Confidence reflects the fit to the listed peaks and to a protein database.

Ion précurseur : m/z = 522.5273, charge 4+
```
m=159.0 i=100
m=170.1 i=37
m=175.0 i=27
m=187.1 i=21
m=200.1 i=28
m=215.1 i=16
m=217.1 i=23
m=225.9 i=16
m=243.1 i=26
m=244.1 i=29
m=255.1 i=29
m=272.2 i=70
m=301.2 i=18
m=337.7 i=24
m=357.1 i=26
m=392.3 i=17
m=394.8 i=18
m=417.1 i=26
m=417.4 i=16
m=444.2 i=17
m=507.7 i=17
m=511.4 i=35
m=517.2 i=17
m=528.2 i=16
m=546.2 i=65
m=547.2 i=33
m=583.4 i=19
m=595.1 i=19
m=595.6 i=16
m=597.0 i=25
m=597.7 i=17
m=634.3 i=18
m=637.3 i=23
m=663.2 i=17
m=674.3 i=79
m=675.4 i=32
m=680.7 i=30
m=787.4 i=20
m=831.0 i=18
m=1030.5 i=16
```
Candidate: WIKGDKSELNEIKENQR
Reliability: 99%
Modifications: none
Theoretical neutral mass: 2086.0807 Da
Precursor mass error: -0.3 ppm
Protein match: Peptidyl-prolyl cis-trans isomerase G (PPIG, Q13427)
Protein's organism: Homo sapiens
Measured neutral mass: 2086.080 Da
Fragment assignments:
159.0 → W immonium
175.0 → y1
215.1 → b3(2+)
243.1 → b4(2+)
272.2 → a2
337.7 → y5(2+)
417.1 → y3
528.2 → y4-H2O
546.2 → y4
595.6 → b15(3+)
597.0 → y15(3+)
634.3 → y16(3+)
674.3 → y5
675.4 → y5 M+1
680.7 → y11(2+)
787.4 → y6
1030.5 → y8

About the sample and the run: The sample was taken from Homo sapiens. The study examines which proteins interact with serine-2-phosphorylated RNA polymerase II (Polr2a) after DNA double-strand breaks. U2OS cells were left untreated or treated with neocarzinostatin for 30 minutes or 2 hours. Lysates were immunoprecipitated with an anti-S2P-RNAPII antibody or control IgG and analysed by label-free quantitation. Conditions of this sample: strain: U2OS; material: cell lysate immunoprecipitate; treatment: neocarzinostatin; time: 2 h; antibody: S2P-RNAPII; extract: immunoprecipitation, on-bead digestion. Digestion was done with trypsin. MS/MS on Orbitrap Fusion Lumos, fragmentation by HCD. Low-resolution MS/MS; allow 0.5 m/z on fragment masses.